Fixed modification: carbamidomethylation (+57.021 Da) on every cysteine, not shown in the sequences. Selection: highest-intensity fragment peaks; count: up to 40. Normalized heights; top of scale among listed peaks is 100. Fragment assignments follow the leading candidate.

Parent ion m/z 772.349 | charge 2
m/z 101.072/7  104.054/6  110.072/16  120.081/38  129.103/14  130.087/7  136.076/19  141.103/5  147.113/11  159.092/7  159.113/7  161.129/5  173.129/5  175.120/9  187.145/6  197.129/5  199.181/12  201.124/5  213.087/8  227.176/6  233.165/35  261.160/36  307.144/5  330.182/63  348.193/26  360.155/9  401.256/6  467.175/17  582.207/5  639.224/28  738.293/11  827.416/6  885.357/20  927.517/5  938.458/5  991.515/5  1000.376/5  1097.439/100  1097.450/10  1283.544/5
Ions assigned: y1 at 147.11, y2 at 307.14, y3 at 467.18, y4 at 582.21, y5 at 639.22, y6 at 738.29, y7 at 885.36, y9 at 1097.44, y11 at 1283.54, b2 at 261.16, b3 at 348.19, y1-H2O at 129.10, y1-NH3 at 130.09, b3-H2O at 330.18, a2 at 233.17, int VP at 197.13, int PD at 213.09, int PDF at 360.16, immonium F at 120.08
Top hit: IFSVPDFVGDCCK
Probability correct: 99%
Modifications: only the fixed ones | Molecular formula: C68H102N16O21S2 | Share of listed intensity explained: 74% | Organism: Trypanosoma brucei | Measured neutral mass: 1542.683 Da

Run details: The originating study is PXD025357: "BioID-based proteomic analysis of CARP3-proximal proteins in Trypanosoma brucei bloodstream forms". Species sampled: Trypanosoma brucei. Experimental condition: material: cells; time: bloodstream form. The protein sample was treated with trypsin for digestion. Measurements were performed with Q Exactive as the instrument. Fragments with a clear isotope pattern were recalculated as singly charged ions.